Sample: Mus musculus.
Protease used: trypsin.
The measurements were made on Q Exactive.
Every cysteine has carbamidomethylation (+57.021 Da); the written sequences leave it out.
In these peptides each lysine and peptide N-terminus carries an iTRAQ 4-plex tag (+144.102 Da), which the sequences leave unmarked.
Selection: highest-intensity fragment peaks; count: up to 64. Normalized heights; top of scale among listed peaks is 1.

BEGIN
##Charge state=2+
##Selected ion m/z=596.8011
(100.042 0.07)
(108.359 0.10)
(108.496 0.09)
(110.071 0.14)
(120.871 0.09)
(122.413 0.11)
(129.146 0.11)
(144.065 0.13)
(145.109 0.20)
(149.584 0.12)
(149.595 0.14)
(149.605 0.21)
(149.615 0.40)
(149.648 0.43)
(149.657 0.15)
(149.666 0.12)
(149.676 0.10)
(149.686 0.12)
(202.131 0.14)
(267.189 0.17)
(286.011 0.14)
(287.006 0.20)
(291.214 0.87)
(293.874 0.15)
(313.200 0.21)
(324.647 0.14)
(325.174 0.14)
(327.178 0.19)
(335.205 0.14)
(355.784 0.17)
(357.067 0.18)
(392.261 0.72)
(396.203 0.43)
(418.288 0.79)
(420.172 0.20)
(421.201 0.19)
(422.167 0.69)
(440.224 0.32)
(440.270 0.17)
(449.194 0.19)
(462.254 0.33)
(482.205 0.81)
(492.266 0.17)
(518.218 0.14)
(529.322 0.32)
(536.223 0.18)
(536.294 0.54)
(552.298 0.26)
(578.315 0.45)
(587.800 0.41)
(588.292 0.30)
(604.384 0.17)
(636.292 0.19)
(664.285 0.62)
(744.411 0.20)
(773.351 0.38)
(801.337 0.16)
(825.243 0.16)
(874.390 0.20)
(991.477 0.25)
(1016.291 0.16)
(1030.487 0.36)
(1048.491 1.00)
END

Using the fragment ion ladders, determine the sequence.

The precursor at m/z 596.8011, charge 2+, has a neutral mass of 1191.588 Da.

y series, C-terminal residue first, counted from water plus a proton (19.018):
y1 291.214: +272.196 = K(+144.10)
y2 392.261: +101.047 = T
y3 529.322: +137.061 = H
y5 744.411: +215.089 = perhaps N + T, or Q + S (order unknown)
y7 991.477: +247.066 = perhaps C(+57.02) + S (order unknown)
From the final y ion to the full peptide (MH+): 201.12 = G with the terminal +144.10

The b ions, taken from the N-terminus, build up from a proton (1.007):
b1 202.131: +201.124 = G with the terminal +144.10
b3 449.194: +247.063 = perhaps C(+57.02) + S (order unknown)
b4 536.223: +87.029 = S
b5 664.285: +128.062 = Q
b6 801.337: +137.052 = H
Last b -> MH+ - H2O (whole peptide): 373.25 = perhaps K(+144.10) + T (order unknown)

From these steps alone: G[247.063 Da]SQHTK.

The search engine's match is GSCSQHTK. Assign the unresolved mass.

- SC[+57.0215]: calculated 247.063, observed 247.063
Calculated mass 1191.591 Da; observed 1191.588 Da.

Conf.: very strong, 99%
Peak labels: 110.071 is imm(H) | 145.109 is cleaved tag | 202.131 is b1 | 291.214 is y1 | 392.261 is y2 | 421.201 is a3 | 449.194 is b3 | 518.218 is b4-H2O | 529.322 is y3 | 536.223 is b4 | 587.800 is precursor-H2O^2 | 588.292 is precursor-NH3^2 | 636.292 is a5 | 664.285 is b5 | 744.411 is y5 | 773.351 is a6 | 801.337 is b6 | 991.477 is y7